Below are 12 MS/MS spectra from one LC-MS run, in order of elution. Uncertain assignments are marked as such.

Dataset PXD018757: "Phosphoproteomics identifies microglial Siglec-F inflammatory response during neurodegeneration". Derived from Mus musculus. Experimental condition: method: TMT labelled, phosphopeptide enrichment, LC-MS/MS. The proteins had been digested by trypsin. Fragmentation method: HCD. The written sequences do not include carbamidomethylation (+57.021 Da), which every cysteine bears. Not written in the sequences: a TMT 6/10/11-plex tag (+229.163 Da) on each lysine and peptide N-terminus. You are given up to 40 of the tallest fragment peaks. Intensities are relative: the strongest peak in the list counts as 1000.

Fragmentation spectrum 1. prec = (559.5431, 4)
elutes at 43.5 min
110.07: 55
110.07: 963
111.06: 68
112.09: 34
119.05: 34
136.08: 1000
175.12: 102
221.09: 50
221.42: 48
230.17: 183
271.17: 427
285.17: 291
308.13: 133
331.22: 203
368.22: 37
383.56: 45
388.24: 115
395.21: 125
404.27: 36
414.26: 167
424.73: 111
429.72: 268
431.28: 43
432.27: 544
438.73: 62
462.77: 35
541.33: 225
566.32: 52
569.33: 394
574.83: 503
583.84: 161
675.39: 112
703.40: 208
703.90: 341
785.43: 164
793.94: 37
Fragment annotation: Imm-H at 110.07; Imm-R-NH3 at 112.09; Imm-Y at 136.08; y1 at 175.12; YG internal at 221.09; whole tag at 230.17; b3++ at 285.17; YGS internal at 308.13; b1 at 331.22; b5++ at 395.21; a2 at 404.27; b2-H2O at 414.26; b6-H2O++ at 429.72; b2 at 432.27; b6++ at 438.73; a3 at 541.33; b3 at 569.33; y8-H3PO4++ at 574.83; y11-H3PO4++ at 703.40; y11-H3PO4++ isotope at 703.90
Ranking:
#1 TTHYGSLPQKS[Phospho]QHGR | 55%
#2 TTHYGS[Phospho]LPQKSQHGR | 45%
Localization is not certain.

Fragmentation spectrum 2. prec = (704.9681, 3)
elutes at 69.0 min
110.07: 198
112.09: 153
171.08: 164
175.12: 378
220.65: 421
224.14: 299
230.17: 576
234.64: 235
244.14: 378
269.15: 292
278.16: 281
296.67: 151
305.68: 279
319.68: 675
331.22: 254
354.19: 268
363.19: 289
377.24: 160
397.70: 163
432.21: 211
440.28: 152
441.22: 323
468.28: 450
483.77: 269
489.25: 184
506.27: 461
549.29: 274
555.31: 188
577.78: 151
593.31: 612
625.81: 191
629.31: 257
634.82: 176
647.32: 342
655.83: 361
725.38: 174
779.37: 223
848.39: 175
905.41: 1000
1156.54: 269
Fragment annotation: Imm-H at 110.07; Imm-R-NH3 at 112.09; y1 at 175.12; whole tag at 230.17; b2++ at 234.64; y2-H2O at 244.14; b3-H2O++ at 269.15; b3++ at 278.16; b4-H3PO4++ at 319.68; b1 at 331.22; b5-H3PO4++ at 363.19; a2 at 440.28; b2 at 468.28; y4-NH3 at 489.25; y4 at 506.27; b3 at 555.31; y5 at 593.31; b5-H3PO4 at 725.38; y7 at 779.37; y8-H3PO4 at 848.39; y9-H3PO4 at 905.41
Ranking:
#1 THST[Phospho]SSSIGS[Phospho]GESPFSR | 85%
#2 THSTS[Phospho]SSIGS[Phospho]GESPFSR | 10%
Localization is not certain.
Error: +2.8 ppm
Share of listed intensity explained: 61%

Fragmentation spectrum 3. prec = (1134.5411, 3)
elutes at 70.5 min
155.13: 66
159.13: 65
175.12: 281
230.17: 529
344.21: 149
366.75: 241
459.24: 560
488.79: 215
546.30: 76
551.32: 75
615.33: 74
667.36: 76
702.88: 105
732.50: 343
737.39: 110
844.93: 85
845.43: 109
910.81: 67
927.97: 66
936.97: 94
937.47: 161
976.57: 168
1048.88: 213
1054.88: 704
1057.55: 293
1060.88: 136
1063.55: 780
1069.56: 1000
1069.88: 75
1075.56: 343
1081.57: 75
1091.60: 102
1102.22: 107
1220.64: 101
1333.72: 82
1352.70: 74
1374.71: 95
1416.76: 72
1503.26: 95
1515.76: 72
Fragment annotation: y1 at 175.12; whole tag at 230.17; b1 at 344.21; y4++ at 366.75; b2 at 459.24; y6++ at 488.79; y7++ at 546.30; b6++ at 551.32; b4 at 615.33; y9++ at 667.36; b9++ at 702.88; y4 at 732.50; b10-H3PO4++ at 737.39; b12-H3PO4++ at 844.93; b12-H3PO4++ isotope at 845.43; y6 at 976.57; y7 at 1091.60; y8 at 1220.64; y9 at 1333.72; y10-H3PO4 at 1416.76
Ranking:
#1 NDGVKESSES[Phospho]TNTT[Phospho]IEDEDTKVR | 55%
#2 NDGVKESSES[Phospho]TNT[Phospho]TIEDEDTKVR | 10%
#3 NDGVKESS[Phospho]ESTNTT[Phospho]IEDEDTKVR | 5%
#4 NDGVKESSEST[Phospho]NTT[Phospho]IEDEDTKVR | 5%
Localization is not certain.

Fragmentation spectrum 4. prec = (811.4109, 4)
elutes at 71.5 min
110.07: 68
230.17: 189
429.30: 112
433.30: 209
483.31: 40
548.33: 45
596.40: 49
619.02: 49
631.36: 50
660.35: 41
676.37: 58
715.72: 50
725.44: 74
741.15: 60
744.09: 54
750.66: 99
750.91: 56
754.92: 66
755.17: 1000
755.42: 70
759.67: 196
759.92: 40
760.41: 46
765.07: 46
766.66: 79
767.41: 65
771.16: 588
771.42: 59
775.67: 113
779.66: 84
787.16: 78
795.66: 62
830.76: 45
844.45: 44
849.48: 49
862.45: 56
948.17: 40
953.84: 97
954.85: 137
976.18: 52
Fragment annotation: Imm-H at 110.07; whole tag at 230.17; y2 at 433.30; b3-CH4SO at 483.31; y3 at 548.33; b4-CH4SO at 596.40; y4-CH4SO at 631.36; b5-CH4SO at 725.44; y5-CH4SO at 760.41; b5-H2O at 771.42
Ranking:
#1 GM[Oxidation]IIEHEGDRPAS[Phospho]KTEIEM[Oxidation]DGK | 35%
#2 GM[Oxidation]IIEHEGDRPASKT[Phospho]EIEM[Oxidation]DGK | 25%
Localization is not certain.

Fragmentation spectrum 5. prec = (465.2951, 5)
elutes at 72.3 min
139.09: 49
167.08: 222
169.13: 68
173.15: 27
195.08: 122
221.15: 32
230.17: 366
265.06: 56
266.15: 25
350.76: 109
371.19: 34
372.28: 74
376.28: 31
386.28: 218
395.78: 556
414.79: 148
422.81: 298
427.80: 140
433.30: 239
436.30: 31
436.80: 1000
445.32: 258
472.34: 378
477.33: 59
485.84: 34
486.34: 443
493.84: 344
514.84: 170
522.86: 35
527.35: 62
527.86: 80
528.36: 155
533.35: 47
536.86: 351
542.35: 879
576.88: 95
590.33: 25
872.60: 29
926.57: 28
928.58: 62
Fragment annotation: whole tag at 230.17; PS[Phospho] internal at 265.06; b2++ at 350.76; y1 at 376.28; b3++ at 386.28; y3++ at 395.78; b4-H2O++ at 427.80; y2 at 433.30; b4++ at 436.80; y4++ at 445.32; b5-H2O++ at 477.33; b5++ at 486.34; y5++ at 493.84; b6-H2O++ at 527.86; b6++ at 536.86; b7-NH3++ at 576.88; b4 at 872.60
Ranking:
#1 LKATVTPS[Phospho]PVKGK | 98%
Error: +5.7 ppm
Share of listed intensity explained: 59%

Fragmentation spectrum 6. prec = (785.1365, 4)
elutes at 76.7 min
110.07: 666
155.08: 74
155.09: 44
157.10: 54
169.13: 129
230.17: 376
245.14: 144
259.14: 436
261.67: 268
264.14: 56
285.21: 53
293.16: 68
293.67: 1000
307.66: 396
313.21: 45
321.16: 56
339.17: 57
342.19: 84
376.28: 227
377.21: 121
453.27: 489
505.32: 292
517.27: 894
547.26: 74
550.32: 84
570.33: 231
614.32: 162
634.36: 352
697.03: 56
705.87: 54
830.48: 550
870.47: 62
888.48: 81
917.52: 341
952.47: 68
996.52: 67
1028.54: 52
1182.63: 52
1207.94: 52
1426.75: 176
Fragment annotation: Imm-H at 110.07; GP internal at 155.08; whole tag at 230.17; PPSG internal at 339.17; y1 at 376.28; b1 at 377.21; y2 at 505.32; b3-H3PO4 at 517.27; b4-H3PO4 at 614.32; y3 at 634.36; y5 at 830.48; y6 at 917.52; b8-H3PO4 at 952.47; y7-NH3 at 1028.54; y8 at 1182.63; y10 at 1426.75
Ranking:
#1 M[Oxidation]AS[Phospho]PPPSGPPSAAHTPFHQSPVEEK | 90%
Error: +2.4 ppm
Share of listed intensity explained: 52%

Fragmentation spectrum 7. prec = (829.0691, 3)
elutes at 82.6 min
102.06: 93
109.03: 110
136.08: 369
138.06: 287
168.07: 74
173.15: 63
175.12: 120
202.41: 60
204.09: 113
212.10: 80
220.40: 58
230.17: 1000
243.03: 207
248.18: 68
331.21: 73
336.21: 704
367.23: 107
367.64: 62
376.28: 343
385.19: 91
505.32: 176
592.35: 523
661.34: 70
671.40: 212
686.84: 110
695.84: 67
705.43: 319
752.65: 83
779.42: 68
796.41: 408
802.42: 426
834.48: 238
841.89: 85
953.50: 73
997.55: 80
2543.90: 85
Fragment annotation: Imm-E at 102.06; Imm-Y at 136.08; whole tag at 230.17; b4-H3PO4++ at 336.21; y1 at 376.28; b4++ at 385.19; y2 at 505.32; y3 at 592.35; b4-H3PO4 at 671.40; b11-H3PO4++ at 695.84; y4 at 705.43; precursor-H3PO4+++ at 796.41; y5 at 834.48; b13-H3PO4++ at 841.89; y6 at 997.55
Ranking:
#1 TTRT[Phospho]PEEGGYSYEISEK | 90%
Error: +1.1 ppm
Share of listed intensity explained: 66%

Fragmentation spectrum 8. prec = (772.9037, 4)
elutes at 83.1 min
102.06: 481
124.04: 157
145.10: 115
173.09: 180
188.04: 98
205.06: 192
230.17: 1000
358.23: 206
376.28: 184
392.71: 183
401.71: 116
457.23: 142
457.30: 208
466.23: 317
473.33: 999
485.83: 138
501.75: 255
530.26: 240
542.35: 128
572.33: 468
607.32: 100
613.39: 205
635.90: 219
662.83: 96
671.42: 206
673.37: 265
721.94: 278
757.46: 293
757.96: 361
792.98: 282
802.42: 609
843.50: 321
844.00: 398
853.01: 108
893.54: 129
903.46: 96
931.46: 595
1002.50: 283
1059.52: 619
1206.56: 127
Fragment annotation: Imm-E at 102.06; TA-CO internal at 145.10; TA internal at 173.09; GM[Oxidation] internal at 205.06; whole tag at 230.17; b1 at 358.23; y1 at 376.28; b2 at 457.30; y2 at 473.33; y5-H3PO4++ at 485.83; y3-H3PO4 at 542.35; b3 at 572.33; y4-H3PO4 at 613.39; y8-H3PO4++ at 635.90; y9-H3PO4++ at 671.42; b4 at 673.37; y10-H3PO4++ at 721.94; y11-H3PO4++ at 757.46; y11-H3PO4++ isotope at 757.96; y12-H3PO4++ at 792.98; b5 at 802.42; y13-H3PO4++ at 843.50; y13-H3PO4++ isotope at 844.00; a6 at 903.46; b6 at 931.46; b7 at 1002.50; b8 at 1059.52; b9 at 1206.56
Ranking:
#1 QVDTEEAGM[Oxidation]VTAATASNVKAS[Phospho]PK | 99%
Error: +2.9 ppm
Share of listed intensity explained: 83%

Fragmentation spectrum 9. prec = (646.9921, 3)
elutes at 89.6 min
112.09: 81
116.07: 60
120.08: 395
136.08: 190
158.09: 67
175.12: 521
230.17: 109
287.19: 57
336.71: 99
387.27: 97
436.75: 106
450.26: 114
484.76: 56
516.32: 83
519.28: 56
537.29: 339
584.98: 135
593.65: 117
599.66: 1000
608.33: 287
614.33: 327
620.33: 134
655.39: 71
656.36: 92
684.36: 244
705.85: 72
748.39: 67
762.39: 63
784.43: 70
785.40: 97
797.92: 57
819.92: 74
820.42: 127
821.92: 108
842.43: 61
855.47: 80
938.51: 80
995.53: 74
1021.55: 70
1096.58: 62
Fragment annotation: Imm-R-NH3 at 112.09; Imm-F at 120.08; Imm-Y at 136.08; y1-NH3 at 158.09; y1 at 175.12; whole tag at 230.17; b1 at 287.19; y5++ at 336.71; y3 at 387.27; y7++ at 436.75; b2 at 450.26; y4 at 516.32; b3-H2O at 519.28; b3 at 537.29; precursor-H3PO4+++ at 614.33; y5-NH3 at 655.39; a4 at 656.36; b4 at 684.36; y6-NH3 at 784.43; b5 at 785.40; y7-NH3 at 855.47
Ranking:
#1 GYSFTT[Phospho]TAEREIVR | 45%
#2 GYSFTTT[Phospho]AEREIVR | 45%
Localization is not certain.

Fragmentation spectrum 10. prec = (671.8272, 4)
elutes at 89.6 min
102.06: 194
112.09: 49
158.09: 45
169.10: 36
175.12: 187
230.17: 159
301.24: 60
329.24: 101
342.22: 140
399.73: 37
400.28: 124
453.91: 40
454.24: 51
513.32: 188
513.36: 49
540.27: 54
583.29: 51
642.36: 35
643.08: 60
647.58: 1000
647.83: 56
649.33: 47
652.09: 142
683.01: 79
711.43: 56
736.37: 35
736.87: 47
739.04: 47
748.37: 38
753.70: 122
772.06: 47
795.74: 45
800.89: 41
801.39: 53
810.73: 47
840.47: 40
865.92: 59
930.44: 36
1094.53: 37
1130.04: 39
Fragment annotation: Imm-E at 102.06; Imm-R-NH3 at 112.09; y1-NH3 at 158.09; y1 at 175.12; whole tag at 230.17; a1 at 301.24; b1 at 329.24; y7++ at 399.73; b2 at 400.28; y11+++ at 453.91; REPA internal at 454.24; y5 at 513.32; b3 at 513.36; y6 at 642.36; b5-H3PO4 at 711.43; y12-NH3++ at 736.37; y12-NH3++ isotope at 736.87; y13-NH3++ at 800.89; y13-NH3++ isotope at 801.39; b6-H3PO4 at 840.47
Ranking:
#1 VALS[Phospho]EEEEEERFEREPAVAR | 99%
Error: +3.9 ppm
Share of listed intensity explained: 42%

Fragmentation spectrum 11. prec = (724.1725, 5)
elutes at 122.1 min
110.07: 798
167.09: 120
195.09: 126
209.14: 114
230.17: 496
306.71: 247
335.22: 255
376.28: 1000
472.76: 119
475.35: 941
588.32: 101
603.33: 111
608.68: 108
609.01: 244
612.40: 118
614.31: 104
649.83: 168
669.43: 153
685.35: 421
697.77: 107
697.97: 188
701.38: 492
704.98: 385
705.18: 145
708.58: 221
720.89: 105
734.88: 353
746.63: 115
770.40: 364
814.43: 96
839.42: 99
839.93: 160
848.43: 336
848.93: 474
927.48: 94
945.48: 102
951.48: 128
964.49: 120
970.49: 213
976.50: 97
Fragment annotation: Imm-H at 110.07; GH-CO internal at 167.09; GH internal at 195.09; whole tag at 230.17; y3++ at 306.71; y4++ at 335.22; y1 at 376.28; b7++ at 472.76; y2 at 475.35; b4 at 588.32; y13+++ at 608.68; y3 at 612.40; b10++ at 614.31; b11++ at 649.83; y4 at 669.43; b12++ at 685.35; b13++ at 734.88; b14++ at 770.40; b16-H3PO4++ at 848.43; b16-H3PO4++ isotope at 848.93; b7-NH3 at 927.48
Ranking:
#1 GEATAERPGEAAVASS[Phospho]PSKANGQENGHVK | 75%
#2 GEATAERPGEAAVAS[Phospho]SPSKANGQENGHVK | 10%
Localization is not certain.

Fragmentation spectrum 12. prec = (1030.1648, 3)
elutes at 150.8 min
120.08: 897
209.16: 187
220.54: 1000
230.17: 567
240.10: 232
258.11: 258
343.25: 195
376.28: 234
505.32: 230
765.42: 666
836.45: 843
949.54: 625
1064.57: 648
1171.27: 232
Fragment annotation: Imm-F at 120.08; whole tag at 230.17; EQ-H2O internal at 240.10; EQ internal at 258.11; b1 at 343.25; y1 at 376.28; y2 at 505.32; b4 at 765.42; b5 at 836.45; b6 at 949.54; b7 at 1064.57
Ranking:
#1 LCYVALDFEQEMATAASSSS[Phospho]LEK | 30%
#2 LCYVALDFEQEMATAASSS[Phospho]SLEK | 20%
#3 LCYVALDFEQEMATAASS[Phospho]SSLEK | 20%
#4 LCYVALDFEQEMATAAS[Phospho]SSSLEK | 15%
Localization is not certain.